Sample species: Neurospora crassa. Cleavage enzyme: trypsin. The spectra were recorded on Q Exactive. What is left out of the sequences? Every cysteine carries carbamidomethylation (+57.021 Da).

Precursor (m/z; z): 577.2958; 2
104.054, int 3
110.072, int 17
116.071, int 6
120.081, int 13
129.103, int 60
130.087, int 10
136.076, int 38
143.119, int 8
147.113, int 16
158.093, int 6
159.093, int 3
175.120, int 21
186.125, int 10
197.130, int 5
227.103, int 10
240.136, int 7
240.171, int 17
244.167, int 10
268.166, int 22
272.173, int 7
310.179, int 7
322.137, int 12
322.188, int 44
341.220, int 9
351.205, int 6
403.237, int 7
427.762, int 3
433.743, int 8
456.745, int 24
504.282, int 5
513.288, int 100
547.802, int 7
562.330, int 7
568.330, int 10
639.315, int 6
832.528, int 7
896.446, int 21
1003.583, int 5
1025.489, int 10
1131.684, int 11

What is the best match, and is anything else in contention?
KESGITTDFR (secure)

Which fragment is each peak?
y2	322.188
y1	175.120
y8	896.446
imm F	120.081
y9	1025.489
b2-H2O	240.136
y1-NH3	158.093
y5	639.315